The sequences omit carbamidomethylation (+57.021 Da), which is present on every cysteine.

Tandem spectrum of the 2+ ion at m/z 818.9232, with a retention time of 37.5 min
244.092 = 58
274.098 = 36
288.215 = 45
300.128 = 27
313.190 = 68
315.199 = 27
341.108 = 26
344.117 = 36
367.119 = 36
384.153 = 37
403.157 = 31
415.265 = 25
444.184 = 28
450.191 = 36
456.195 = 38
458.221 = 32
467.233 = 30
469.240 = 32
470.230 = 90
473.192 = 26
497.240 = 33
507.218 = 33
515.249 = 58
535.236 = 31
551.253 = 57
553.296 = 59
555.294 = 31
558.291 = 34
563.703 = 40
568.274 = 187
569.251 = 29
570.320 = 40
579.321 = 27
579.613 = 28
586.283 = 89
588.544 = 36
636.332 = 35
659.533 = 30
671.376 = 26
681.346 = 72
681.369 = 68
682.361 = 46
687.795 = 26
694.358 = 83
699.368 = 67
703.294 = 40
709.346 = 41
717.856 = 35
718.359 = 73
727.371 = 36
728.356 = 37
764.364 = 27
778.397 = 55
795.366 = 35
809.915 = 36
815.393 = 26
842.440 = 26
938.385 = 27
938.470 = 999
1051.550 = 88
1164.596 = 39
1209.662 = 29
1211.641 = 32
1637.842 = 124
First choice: AIQDGTIPFDQYLR
ID confidence: strong
Modifications: none
Formula: C74H113N19O23
Precursor mass error: +3.8 ppm
Bonds covered: 5 of 13
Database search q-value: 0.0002
Neutral mass: 1635.832 Da
Residues the ladder does not order: A1-Q3, D4-T6, P8-F9, Q11-R14
Ion assignments:
938.470,y7
568.274,b6-H2O
586.283,b6
1051.550,y8
694.358,y5
718.359,y12-NH3^2
681.346,b7-H2O
313.190,b3
699.368,b7
244.092,internal QD
778.397,b8-H2O
809.915,parent-H2O^2
717.856,y12-H2O^2
558.291,a6
467.233,b5-H2O
569.251,b6-NH3
579.321,y4
764.364,internal PFDQYL
671.376,a7

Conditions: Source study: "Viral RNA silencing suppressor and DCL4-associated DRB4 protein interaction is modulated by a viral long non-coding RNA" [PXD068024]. In terms of species, the sample is from Nicotiana benthamiana. Recorded for this sample: material: leaf; treatment: TurboID-EYFP-p14 (bait); extract: streptavidin enrichment of biotinylated proteins; dose: 200 µM biotin; time: 40 h post-infiltration plus 6 h biotin; method: timsTOF Pro 2, DDA. The proteins were cleaved with trypsin.